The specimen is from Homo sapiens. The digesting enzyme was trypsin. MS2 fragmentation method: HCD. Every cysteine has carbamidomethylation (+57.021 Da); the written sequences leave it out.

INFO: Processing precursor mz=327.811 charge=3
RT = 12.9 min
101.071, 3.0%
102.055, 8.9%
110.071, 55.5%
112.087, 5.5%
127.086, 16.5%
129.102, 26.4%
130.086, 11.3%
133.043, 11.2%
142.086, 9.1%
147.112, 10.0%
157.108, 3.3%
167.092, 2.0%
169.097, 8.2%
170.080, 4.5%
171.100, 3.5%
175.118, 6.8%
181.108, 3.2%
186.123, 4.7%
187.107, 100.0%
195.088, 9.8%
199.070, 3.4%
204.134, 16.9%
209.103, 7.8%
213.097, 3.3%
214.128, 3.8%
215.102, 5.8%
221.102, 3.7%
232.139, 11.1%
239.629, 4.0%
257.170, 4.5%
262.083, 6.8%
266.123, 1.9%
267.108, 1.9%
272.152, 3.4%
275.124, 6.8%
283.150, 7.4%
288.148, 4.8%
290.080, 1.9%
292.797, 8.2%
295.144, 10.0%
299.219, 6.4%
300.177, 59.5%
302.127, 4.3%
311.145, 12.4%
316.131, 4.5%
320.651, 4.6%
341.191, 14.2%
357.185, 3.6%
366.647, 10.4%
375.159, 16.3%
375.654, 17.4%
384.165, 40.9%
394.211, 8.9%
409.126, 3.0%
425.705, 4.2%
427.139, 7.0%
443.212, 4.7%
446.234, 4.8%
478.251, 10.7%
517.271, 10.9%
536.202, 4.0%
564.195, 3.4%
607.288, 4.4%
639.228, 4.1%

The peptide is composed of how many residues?
It contains 8 residues.

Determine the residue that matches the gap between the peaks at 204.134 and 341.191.
Measured gap 137.057 versus residue mass 137.059: a match to histidine (H).

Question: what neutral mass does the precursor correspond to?
980.411 Da, which is the difference m/z − 1.00728 multiplied by 3.

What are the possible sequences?
DVCEHHGK - 99%

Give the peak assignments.
102.055: E immonium; 110.071: H immonium; 129.102: y1-H2O; 130.086: y1-NH3; 133.043: C(cam) immonium; 147.112: y1; 167.092: int HG-CO; 171.100: y3++; 186.123: y2-H2O; 187.107: a2; 195.088: int HG; 204.134: y2; 215.102: b2; 239.629: y4++; 262.083: int CE-CO; 267.108: int EH; 275.124: int HH; 290.080: int CE; 295.144: y5-H2O++; 341.191: y3; 375.159: y6-H2O++; 375.654: y6-NH3++; 384.165: y6++; 409.126: int CEH-H2O; 427.139: int CEH; 478.251: y4; 564.195: int CEHH; 607.288: y5

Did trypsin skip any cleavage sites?
No site was missed.

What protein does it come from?
E3 ubiquitin-protein ligase TRIM22 (TRIM22, Q8IYM9), residues 95 to 102.

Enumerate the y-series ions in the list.
y1, y2, y3, y4, y5 and y6.